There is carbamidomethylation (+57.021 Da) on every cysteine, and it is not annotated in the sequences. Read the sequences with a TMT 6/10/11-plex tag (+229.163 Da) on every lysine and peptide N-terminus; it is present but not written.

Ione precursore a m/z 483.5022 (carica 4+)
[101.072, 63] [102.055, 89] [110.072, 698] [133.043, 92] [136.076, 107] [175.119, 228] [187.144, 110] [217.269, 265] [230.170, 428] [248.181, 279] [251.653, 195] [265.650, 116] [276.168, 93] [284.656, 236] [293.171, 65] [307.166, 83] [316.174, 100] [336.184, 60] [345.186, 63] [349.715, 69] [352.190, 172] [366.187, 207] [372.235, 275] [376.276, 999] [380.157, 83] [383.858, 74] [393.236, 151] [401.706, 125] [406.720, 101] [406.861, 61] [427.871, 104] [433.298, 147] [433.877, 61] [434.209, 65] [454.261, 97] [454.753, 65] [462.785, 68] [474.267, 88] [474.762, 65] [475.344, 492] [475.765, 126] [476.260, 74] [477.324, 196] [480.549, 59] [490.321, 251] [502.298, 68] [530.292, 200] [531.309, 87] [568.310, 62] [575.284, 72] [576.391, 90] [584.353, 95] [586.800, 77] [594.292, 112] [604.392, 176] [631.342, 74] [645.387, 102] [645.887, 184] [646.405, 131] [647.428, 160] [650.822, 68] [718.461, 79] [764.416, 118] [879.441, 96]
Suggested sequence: YHTIN(deam)GHNCEVK
Probability: 0.60
Other contenders: YHTINGHN(deam)CEVK (confidence 0.35)
Precursor neutral mass: 1929.980 Da
Peaks accounted for for the first candidate:
[101.072, 63] [?] [102.055, 89] [imm(E)] [110.072, 698] [imm(H)] [133.043, 92] [imm(C(cam))] [136.076, 107] [imm(Y)] [175.119, 228] [?] [187.144, 110] [?] [217.269, 265] [?] [230.170, 428] [intact tag] [248.181, 279] [?] [251.653, 195] [?] [265.650, 116] [b2²⁺] [276.168, 93] [?] [284.656, 236] [?] [293.171, 65] [?] [307.166, 83] [b3-H2O²⁺] [316.174, 100] [b3²⁺] [336.184, 60] [?] [345.186, 63] [?] [349.715, 69] [?] [352.190, 172] [?] [366.187, 207] [?] [372.235, 275] [?] [376.276, 999] [y1] [380.157, 83] [?] [383.858, 74] [?] [393.236, 151] [b1] [401.706, 125] [?] [406.720, 101] [?] [406.861, 61] [?] [427.871, 104] [?] [433.298, 147] [?] [433.877, 61] [?] [434.209, 65] [?] [454.261, 97] [?] [454.753, 65] [?] [462.785, 68] [?] [474.267, 88] [?] [474.762, 65] [?] [475.344, 492] [y2] [475.765, 126] [?] [476.260, 74] [?] [477.324, 196] [?] [480.549, 59] [?] [490.321, 251] [?] [502.298, 68] [a2] [530.292, 200] [b2] [531.309, 87] [?] [568.310, 62] [?] [575.284, 72] [b8-H2O²⁺] [576.391, 90] [?] [584.353, 95] [?] [586.800, 77] [?] [594.292, 112] [y8²⁺] [604.392, 176] [y3] [631.342, 74] [b3] [645.387, 102] [?] [645.887, 184] [?] [646.405, 131] [?] [647.428, 160] [?] [650.822, 68] [y9²⁺] [718.461, 79] [?] [764.416, 118] [y4] [879.441, 96] [?]

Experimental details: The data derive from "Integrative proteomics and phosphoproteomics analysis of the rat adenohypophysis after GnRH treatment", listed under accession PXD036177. Sample source (organism): Rattus norvegicus. Adenohypophysis lysed in 8 M urea, reduced, alkylated, trypsin digested, TMT labelled, high-pH reverse-phase fractionated, IMAC phosphopeptide enrichment; EASY-nLC 1200 nanoLC coupled to Q Exactive HF-X, DDA, MaxQuant. Sample conditions: material: adenohypophysis; multiplexed conditions: negative control and GnRH (gonadorelin) treated. The digest was prepared with trypsin. Fragmented using HCD.